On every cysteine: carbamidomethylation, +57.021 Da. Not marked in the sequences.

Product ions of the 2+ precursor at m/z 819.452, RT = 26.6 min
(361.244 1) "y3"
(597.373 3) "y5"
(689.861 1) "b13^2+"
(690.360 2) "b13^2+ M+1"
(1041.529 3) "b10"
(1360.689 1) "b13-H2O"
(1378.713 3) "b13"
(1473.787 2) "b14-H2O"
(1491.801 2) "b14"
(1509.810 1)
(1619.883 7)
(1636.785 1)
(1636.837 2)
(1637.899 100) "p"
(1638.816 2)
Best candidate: LNSITRPGSDHVTLK
Match probability: 0.90
Chemical formula: C70H120N22O23 | Calculated monoisotopic mass: 1636.8897 Da | Matched intensity: 90% | Bonds covered: 4 of 14 | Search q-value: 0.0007 | Observed mass: 1636.889 Da | Cleavage: one end was not made by the enzyme | Order not shown by the fragments: L1-D10, H11-V12

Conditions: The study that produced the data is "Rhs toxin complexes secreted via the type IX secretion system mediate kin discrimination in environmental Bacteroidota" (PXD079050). Sample origin: Chryseobacterium nematophagum. Recorded for this sample: material: culture supernatant (secreted proteins); genotype: wild type; time: overnight culture; extract: TCA precipitation. The digesting enzyme was trypsin. Source instrument: timsTOF HT.